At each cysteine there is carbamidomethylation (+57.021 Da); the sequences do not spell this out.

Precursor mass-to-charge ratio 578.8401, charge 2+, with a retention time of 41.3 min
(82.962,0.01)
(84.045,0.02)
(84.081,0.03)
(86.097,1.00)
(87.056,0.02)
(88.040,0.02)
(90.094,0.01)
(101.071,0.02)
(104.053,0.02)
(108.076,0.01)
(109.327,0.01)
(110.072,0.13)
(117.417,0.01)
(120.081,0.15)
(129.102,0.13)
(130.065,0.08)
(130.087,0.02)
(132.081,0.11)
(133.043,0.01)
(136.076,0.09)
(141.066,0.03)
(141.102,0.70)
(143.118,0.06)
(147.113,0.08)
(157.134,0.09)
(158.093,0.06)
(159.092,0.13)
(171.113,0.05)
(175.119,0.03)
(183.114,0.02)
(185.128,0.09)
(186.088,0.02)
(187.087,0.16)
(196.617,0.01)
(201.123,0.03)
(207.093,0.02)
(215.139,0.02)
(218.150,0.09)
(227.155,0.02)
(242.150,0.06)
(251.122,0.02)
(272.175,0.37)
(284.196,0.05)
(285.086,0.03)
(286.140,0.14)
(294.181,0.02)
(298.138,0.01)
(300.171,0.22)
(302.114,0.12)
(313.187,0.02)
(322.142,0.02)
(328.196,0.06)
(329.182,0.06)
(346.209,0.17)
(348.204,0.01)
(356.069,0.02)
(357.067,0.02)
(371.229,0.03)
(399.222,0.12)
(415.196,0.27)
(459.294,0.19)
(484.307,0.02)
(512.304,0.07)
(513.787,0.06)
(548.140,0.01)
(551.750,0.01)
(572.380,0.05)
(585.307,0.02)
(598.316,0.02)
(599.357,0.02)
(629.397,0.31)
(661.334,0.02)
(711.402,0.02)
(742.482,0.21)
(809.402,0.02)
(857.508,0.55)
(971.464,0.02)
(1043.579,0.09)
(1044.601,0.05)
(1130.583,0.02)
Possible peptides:
1. LWDLGIIQAK [0.99]
PTMs: none | Calculated mass: 1155.6652 Da | Precursor error: +0.4 ppm | From protein: Kinesin-like protein KIF13B (KIF13B, Q9NQT8) | Organism: Homo sapiens | Measured neutral mass: 1155.666 Da
Annotation:
84.045	immonium Q-NH3
84.081	immonium K-NH3
86.097	immonium L/I
88.040	immonium D
101.071	immonium Q
129.102	y1-H2O
130.087	y1-NH3
143.118	int. LG-CO
147.113	y1
159.092	immonium W
171.113	int. LG
201.123	y2-NH3
218.150	y2
242.150	int. IQ
272.175	a2
284.196	int. LGI
286.140	int. DLG
300.171	b2
302.114	int. WD
313.187	int. IQA
328.196	y3-H2O
329.182	y3-NH3
346.209	y3
399.222	int. DLGI
415.196	b3
459.294	y4
513.787	y9-NH3^2+
572.380	y5
585.307	b5
629.397	y6
742.482	y7
857.508	y8
1043.579	y9

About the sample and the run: The sample comes from Homo sapiens. The sample: run type: fraction series; strain: Hep3B; material: cells; health: hepatocellular carcinoma; method: Q Exactive, data-dependent LC-MS/MS; fraction: fraction 17. Fragmentation type: HCD.